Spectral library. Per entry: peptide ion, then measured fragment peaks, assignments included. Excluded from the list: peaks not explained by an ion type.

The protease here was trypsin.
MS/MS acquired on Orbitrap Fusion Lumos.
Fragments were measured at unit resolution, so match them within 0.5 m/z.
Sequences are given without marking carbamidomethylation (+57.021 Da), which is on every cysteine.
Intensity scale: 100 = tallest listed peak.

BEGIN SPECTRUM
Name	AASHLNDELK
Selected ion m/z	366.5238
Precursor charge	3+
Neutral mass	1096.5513
110.18;73% (H immonium)
115.23;49% (a2+)
129.24;78% (y1-H2O+)
143.15;34% (b2+)
147.17;100% (y1+)
260.26;63% (y2+)
371.28;16% (y3-H2O+)
389.28;50% (y3+)
434.68;27% (y7++)
478.35;19% (y8++)
504.32;15% (y4+)
618.37;47% (y5+)
619.37;18% (y5+ M+1)
731.42;47% (y6+)
END SPECTRUM
Probability correct: 99%

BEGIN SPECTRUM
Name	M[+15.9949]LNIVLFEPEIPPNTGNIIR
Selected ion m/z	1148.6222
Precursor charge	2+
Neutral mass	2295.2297
175.16;18% (y1+)
261.18;55% (b2+)
375.22;61% (b3+)
460.25;23% (a4+)
488.33;62% (b4+)
489.30;25% (b4+ M+1)
587.32;34% (b5+)
683.33;17% (b6-NH3+)
700.53;23% (b6+)
847.53;17% (b7+)
981.50;100% (y9+)
1320.72;48% (y12+)
END SPECTRUM
Probability correct: 99%

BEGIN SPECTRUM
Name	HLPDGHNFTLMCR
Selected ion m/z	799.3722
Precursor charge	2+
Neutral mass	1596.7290
175.13;16% (y1+)
223.19;100% (a2+)
251.22;76% (b2+)
466.21;6% (y3+)
502.31;23% (b5-H2O+)
674.71;35% (y11++)
680.37;7% (y5+)
941.55;10% (y7+)
1114.61;9% (b10-H2O+)
1135.57;10% (y9+)
1347.56;6% (y11+)
END SPECTRUM
Probability correct: 99%

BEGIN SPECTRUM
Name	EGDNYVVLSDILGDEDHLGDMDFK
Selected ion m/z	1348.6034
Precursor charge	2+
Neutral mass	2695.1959
147.16;13% (y1+)
294.14;55% (y2+)
398.15;35% (b4-H2O+)
416.17;18% (b4+)
540.34;24% (y4+)
551.25;32% (a5+)
561.23;100% (b5-H2O+)
579.22;71% (b5+)
580.30;25% (b5+ M+1)
655.29;16% (y5+)
660.28;50% (b6-H2O+)
661.28;56% (b6-NH3+)
662.30;24% (b6-NH3+ M+1)
678.29;34% (b6+)
712.28;29% (y6+)
759.38;24% (b7-H2O+)
777.32;26% (b7+)
825.42;13% (y7+)
873.54;15% (b8-NH3+)
890.34;12% (b8+)
960.71;22% (y17++)
962.44;43% (y8+)
963.47;24% (y8+ M+1)
1077.50;17% (y9+)
1378.49;17% (y12+)
END SPECTRUM
Probability correct: 99%

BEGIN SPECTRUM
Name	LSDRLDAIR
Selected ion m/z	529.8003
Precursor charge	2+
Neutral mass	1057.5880
173.20;16% (a2+)
175.09;100% (y1+)
201.16;10% (b2+)
271.19;9% (y2-NH3+)
342.18;8% (y3-NH3+)
359.24;87% (y3+)
360.12;10% (y3+ M+1)
372.36;76% (y6++)
474.41;16% (y4+)
520.76;45% (precursor-H2O++)
587.34;21% (y5+)
700.40;77% (b6+)
701.40;11% (b6+ M+1)
771.42;50% (b7+)
841.44;30% (y7-NH3+)
884.59;39% (b8+)
END SPECTRUM
Probability correct: 99%